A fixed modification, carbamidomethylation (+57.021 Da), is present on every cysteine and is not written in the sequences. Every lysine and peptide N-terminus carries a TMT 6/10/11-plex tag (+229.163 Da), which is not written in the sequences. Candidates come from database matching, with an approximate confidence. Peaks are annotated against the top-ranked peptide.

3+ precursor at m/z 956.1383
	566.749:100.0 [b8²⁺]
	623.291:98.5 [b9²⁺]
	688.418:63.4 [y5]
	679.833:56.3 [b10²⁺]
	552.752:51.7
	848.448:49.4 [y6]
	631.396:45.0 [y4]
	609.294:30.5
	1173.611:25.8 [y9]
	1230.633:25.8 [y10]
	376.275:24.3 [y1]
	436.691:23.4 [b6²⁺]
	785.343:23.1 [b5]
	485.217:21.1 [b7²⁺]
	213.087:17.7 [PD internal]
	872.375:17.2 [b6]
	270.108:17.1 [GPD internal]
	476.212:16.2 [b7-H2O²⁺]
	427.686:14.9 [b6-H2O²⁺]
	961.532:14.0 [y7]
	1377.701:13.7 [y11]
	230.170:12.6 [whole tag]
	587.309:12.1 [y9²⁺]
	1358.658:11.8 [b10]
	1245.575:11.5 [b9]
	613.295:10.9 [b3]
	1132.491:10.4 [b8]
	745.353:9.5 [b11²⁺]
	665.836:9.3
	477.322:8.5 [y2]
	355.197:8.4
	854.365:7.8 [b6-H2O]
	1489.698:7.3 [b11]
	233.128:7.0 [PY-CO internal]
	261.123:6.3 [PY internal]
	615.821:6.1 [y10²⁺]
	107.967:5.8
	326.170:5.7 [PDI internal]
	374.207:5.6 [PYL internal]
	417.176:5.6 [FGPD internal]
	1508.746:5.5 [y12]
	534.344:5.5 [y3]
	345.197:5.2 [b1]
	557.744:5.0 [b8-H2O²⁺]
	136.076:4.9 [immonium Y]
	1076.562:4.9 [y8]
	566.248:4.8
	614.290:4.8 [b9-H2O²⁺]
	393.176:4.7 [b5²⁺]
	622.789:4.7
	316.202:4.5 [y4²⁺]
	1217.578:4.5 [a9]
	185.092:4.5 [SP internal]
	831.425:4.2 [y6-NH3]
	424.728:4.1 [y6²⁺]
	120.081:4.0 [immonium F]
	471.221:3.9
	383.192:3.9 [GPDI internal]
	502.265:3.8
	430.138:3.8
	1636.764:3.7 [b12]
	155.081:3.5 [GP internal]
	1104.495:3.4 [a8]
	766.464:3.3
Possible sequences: {"DMHGDSPYLLMFGPDICGPGTK": "99%"}
Modifications: only the fixed ones
Elemental formula: C121[13C]8H198N28[15N]2O37S3
Bonds covered: 19 of 21
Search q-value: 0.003
Protein match: Calreticulin (A0A193DUV8)
Precursor neutral mass: 2865.393 Da
Order taken from the database: M2-H3, G4-D5

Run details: The sample is from Eriocheir sinensis. Conditions of this sample: material: androgenic gland. The digesting enzyme was trypsin. Acquisition details: instrument Q Exactive HF, fragmentation HCD.